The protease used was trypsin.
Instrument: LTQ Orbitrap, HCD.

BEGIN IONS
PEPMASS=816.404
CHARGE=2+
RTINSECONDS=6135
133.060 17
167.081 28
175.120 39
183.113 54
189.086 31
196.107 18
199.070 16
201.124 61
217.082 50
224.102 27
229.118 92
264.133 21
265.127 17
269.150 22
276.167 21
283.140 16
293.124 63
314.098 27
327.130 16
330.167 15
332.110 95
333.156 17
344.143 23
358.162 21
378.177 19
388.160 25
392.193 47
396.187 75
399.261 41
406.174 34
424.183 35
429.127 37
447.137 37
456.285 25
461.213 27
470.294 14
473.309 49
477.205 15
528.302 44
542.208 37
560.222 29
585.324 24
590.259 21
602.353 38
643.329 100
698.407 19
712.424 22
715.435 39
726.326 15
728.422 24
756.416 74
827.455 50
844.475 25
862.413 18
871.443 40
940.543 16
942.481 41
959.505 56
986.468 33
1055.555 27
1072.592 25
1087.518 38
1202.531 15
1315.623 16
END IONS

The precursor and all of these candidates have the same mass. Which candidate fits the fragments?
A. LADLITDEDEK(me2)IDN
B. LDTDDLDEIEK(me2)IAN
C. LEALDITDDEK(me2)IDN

B
Matching the b and y ions to the spectrum gives 3 for A, 11 for B and 4 for C.

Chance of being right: 90%
Peaks accounted for: 133.060 -> y1 | 473.309 -> y4 | 602.353 -> y5 | 715.435 -> y6 | 844.475 -> y7 | 959.505 -> y8 | 1072.592 -> y9 | 229.118 -> b2 | 330.167 -> b3 | 560.222 -> b5 | 1315.623 -> b11 | 456.285 -> y4-NH3 | 585.324 -> y5-NH3 | 698.407 -> y6-NH3 | 827.455 -> y7-NH3 | 942.481 -> y8-NH3 | 1055.555 -> y9-NH3 | 542.208 -> b5-H2O | 201.124 -> a2 | 314.098 -> int DTD-H2O | 332.110 -> int DTD | 344.143 -> int DDL | 358.162 -> int LDE | 399.261 -> int IEK(me2) | 447.137 -> int DTDD | 528.302 -> int EIEK(me2)